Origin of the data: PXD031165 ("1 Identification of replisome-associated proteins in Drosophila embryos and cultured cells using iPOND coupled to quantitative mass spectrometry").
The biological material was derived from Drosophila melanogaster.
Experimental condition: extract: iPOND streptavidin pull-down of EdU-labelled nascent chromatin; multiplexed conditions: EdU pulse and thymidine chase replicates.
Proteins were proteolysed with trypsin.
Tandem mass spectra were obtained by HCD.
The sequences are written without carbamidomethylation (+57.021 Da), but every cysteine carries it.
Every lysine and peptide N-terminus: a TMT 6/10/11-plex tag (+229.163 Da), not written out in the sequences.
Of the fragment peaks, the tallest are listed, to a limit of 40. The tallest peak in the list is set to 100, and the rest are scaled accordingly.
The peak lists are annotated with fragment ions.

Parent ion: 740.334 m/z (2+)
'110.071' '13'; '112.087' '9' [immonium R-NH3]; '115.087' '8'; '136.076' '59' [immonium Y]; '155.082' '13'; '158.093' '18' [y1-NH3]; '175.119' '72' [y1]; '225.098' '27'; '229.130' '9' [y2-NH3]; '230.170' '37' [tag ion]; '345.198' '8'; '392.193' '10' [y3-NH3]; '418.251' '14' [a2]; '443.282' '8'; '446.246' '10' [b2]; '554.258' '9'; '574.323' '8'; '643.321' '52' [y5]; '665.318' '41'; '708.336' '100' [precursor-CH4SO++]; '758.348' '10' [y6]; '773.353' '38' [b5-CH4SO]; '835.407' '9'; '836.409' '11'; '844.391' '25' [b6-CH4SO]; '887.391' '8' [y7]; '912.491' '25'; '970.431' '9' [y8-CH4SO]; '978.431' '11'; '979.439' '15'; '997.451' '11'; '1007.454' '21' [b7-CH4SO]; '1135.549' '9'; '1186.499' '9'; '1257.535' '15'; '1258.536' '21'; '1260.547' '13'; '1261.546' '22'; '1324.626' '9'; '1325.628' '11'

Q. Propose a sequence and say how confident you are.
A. SEM(ox)EDAYYAR
Posterior probability: 0.99
Other possibilities: n/a

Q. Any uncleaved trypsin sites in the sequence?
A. There are none.

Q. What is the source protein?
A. Alphabet, isoform E (alph, Q961C5), residues 34 to 43; number of other genes with the same peptide: 1.

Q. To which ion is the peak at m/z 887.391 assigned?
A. It is y7 at m/z 887.391: the last 7 residues (EDAYYAR), charge 1+.